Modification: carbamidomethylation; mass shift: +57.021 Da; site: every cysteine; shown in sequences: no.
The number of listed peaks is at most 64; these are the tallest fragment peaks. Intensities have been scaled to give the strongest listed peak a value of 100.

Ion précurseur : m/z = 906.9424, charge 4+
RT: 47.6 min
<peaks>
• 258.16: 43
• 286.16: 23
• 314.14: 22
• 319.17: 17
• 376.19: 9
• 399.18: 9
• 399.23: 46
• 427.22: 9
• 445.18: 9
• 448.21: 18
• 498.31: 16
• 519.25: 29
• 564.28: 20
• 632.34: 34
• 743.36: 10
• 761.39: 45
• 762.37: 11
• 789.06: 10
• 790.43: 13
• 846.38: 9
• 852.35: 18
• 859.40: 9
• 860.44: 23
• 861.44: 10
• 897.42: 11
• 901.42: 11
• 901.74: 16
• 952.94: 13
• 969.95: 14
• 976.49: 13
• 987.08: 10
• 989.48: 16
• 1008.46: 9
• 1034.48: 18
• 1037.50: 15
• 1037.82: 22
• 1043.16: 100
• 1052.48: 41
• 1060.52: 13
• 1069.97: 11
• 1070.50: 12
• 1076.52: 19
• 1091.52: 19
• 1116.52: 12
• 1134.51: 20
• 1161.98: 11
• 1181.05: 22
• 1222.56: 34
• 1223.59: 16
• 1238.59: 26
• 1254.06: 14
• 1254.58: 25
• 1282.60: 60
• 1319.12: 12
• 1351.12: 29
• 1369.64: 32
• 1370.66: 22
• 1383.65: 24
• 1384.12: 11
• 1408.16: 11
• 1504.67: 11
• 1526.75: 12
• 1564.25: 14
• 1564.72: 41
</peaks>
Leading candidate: LVWVPSELHGFEAAALRDEGEEEAEVELAESGR
Assignment confidence: 0.90
Alternative assignments: -
Mods: none
Molecular formula: C158H242N42O56
Calculated mass: 3623.7380 Da
Mass error: +0.7 ppm
Explained intensity: 43%
Protein match: Myosin-14 (MYH14, Q7Z406)
Protein positions: 55-87
Neutral mass: 3623.740 Da
Order not fixed by the main ion series: L1-W3, P5-L8, F11-L16, R17-E19, G20-E23, S31-R33
Fragment matches: {"int. PSE": 314.14, "y3": 319.17, "b3": 399.23, "int. PSEL": 427.22, "y4": 448.21, "b4": 498.31, "y5": 519.25, "int. PSELH": 564.28, "y6": 632.34, "y7-H2O": 743.36, "y7": 761.39, "y8": 860.44, "y17++": 952.94, "y9": 989.48, "y29+++": 1043.16, "y10": 1060.52, "y23++": 1254.06, "y24++": 1282.60, "y25++": 1351.12, "y14": 1504.67, "y29++": 1564.25}

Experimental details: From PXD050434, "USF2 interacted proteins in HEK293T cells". Sample species: Homo sapiens. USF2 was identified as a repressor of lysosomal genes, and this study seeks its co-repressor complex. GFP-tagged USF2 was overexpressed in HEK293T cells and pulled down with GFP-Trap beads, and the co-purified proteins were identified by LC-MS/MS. Sample details: strain: HEK293T; material: cells; genotype: overexpression of GFP-USF2; treatment: GFP-Trap pull-down (bait GFP-USF2); extract: GFP-Trap eluate. The proteins had been digested by trypsin. Mass spectrometer Orbitrap Exploris 240, fragmentation HCD.